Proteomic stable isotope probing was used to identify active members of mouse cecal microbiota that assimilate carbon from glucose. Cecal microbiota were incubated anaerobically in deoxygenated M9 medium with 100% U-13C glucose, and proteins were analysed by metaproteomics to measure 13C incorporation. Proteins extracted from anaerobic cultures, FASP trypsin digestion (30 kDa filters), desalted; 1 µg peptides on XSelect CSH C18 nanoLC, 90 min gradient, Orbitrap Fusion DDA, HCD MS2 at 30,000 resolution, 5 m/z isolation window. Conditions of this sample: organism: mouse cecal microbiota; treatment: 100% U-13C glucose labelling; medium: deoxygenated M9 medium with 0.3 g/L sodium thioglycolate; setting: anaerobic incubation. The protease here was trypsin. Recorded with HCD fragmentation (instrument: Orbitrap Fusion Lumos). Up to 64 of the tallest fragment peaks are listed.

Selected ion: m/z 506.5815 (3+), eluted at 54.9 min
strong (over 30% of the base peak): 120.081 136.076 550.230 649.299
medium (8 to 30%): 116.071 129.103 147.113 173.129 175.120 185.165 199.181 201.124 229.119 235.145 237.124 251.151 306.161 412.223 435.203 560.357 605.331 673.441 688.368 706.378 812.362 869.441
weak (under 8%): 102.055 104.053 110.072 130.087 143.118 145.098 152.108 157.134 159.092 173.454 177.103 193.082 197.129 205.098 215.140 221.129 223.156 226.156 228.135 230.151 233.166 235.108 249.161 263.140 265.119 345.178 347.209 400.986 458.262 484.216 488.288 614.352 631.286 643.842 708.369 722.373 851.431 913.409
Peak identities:
y1 +R: 175.120
y2 +M: 306.161
y3 +E: 435.203
y4 +D: 550.230
y5 +V: 649.299
y6 +Y: 812.362
y7 +T: 913.409
b2 +TK: 230.151
b3 +D: 345.178
b4 +I: 458.262
b5 +F: 605.331
b6 +T: 706.378
b7 +Y: 869.441
y5-H2O: 631.286
b6-H2O: 688.368
b7-H2O: 851.431
internal-DI-CO: 201.124
internal-DI: 229.119
internal-YV-CO: 235.145
internal-TY-CO: 237.124
internal-YV: 263.140
internal-TY: 265.119
Imm-E: 102.055
Imm-M: 104.053
Imm-F: 120.081
Imm-Y: 136.076
Putative IDs:
#1 TKDIFTYVDEMR (confidence 99%)
Monoisotopic mass: 1516.7232 Da; Precursor mass error: -0.3 ppm; Intensity explained: 67%; Cleavages seen: 10 of 11; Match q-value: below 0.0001; Neutral mass: 1516.723 Da; Order not shown by the fragments: T1-K2